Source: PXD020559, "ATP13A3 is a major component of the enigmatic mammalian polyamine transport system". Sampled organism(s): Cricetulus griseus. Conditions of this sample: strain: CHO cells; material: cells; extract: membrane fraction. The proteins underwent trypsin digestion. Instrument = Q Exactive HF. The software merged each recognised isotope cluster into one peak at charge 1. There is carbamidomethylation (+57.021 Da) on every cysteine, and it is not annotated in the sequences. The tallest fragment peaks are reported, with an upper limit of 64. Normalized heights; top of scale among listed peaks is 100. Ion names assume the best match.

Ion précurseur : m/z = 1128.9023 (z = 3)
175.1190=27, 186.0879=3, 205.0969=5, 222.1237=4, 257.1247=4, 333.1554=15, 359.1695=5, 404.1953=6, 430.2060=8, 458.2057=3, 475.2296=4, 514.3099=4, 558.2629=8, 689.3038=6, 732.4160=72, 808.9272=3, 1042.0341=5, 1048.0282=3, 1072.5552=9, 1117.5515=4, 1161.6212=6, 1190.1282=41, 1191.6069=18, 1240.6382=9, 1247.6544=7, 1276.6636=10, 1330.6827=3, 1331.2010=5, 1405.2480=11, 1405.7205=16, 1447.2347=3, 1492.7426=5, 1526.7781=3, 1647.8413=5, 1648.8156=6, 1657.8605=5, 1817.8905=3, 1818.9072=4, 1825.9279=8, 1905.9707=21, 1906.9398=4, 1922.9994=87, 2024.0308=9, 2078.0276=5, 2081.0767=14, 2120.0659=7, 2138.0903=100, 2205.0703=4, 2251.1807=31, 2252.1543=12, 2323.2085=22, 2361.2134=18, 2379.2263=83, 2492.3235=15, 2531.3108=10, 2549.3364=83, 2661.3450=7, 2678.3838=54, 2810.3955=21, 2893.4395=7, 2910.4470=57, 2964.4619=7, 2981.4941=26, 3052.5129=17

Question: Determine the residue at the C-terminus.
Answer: R, that is, arginine.

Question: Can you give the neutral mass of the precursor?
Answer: By the relation M = (m/z − 1.00728) × 3, M is 3383.685 Da.

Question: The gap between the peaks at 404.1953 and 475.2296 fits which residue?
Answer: Delta = 71.0343; match: alanine (A) (residue mass 71.0371).

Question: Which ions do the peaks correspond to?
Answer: y1 175.1190 | GQ internal 186.0879 | b2 205.0969 | GQA internal 257.1247 | b3 333.1554 | b4 404.1953 | PAFN internal 430.2060 | b5-NH3 458.2057 | b5 475.2296 | y4 514.3099 | b6-H2O 558.2629 | b7-H2O 689.3038 | y6 732.4160 | y10 1072.5552 | y23++ 1161.6212 | y24++ 1190.1282 | y12 1240.6382 | y27-H2O++ 1330.6827 | y27-NH3++ 1331.2010 | y29-NH3++ 1447.2347 | y31++ 1526.7781 | y15 1657.8605 | y17 1825.9279 | y18-NH3 1905.9707 | y18 1922.9994 | y19 2024.0308 | y20 2081.0767 | y21-H2O 2120.0659 | y21 2138.0903 | y22 2251.1807 | y24-H2O 2361.2134 | y24 2379.2263 | y25 2492.3235 | y26-H2O 2531.3108 | y26 2549.3364 | y27-NH3 2661.3450 | y27 2678.3838 | y29-NH3 2893.4395 | y29 2910.4470 | y30-NH3 2964.4619 | y30 2981.4941 | y31 3052.5129

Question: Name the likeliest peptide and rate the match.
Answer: FGQAATMEGIGAIGGTPPAFNRPAPGADFAPNKR, very strong, 99%

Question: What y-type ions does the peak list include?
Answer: y1, y4, y6, y10, y12, y15, y17, y18, y19, y20, y21, y22, y23, y24, y25, y26, y27, y29, y30 and y31.